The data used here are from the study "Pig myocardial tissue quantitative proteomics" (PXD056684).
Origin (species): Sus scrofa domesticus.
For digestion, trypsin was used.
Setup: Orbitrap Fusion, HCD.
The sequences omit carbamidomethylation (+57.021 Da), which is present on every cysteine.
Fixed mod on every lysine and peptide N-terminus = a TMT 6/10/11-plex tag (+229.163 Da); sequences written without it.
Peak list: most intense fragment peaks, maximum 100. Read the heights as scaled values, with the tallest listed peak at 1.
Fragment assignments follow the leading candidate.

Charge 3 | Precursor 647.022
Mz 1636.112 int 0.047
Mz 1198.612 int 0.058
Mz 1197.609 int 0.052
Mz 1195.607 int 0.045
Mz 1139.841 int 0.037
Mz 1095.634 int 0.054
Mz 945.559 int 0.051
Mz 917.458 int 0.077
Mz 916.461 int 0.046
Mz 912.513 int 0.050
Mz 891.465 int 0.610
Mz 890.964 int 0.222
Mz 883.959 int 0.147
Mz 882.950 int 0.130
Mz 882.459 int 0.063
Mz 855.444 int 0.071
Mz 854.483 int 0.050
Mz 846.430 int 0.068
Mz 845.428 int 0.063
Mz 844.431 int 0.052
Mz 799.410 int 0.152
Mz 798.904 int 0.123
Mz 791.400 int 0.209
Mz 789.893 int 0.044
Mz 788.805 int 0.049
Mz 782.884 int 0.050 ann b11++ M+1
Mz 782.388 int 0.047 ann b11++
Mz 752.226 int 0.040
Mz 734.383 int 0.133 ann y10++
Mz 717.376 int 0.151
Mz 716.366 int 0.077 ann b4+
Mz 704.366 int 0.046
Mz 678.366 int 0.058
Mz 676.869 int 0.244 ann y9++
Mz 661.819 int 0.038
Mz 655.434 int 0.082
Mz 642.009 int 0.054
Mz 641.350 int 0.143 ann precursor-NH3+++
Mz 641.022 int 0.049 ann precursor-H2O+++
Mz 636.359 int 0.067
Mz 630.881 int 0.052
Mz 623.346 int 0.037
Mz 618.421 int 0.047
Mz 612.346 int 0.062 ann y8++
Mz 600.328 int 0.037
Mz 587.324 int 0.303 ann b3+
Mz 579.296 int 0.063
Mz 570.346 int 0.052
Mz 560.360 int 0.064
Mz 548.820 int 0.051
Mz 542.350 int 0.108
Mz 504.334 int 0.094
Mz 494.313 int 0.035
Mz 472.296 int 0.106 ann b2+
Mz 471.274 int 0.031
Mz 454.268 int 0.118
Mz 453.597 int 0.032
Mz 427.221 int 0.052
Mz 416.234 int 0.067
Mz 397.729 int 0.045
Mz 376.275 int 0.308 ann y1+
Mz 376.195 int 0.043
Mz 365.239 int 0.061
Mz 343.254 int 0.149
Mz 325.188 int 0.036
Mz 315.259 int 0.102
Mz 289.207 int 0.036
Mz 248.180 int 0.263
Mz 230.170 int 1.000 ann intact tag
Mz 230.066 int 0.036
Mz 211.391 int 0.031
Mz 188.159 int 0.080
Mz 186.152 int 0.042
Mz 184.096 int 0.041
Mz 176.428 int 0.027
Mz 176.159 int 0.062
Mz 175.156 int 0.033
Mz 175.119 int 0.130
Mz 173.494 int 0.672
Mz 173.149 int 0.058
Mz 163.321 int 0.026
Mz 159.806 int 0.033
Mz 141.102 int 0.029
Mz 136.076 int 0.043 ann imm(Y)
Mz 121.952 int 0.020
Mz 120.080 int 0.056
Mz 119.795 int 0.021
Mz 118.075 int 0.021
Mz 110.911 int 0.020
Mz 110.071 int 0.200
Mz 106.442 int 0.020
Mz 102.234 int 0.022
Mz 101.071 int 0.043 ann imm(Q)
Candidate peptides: {"EIDEYITQARDK": "80%", "IEDEYITQARDK": "5%"}
The peaks leave doubt about the order of one residue pair.
Observed mass: 1938.044 Da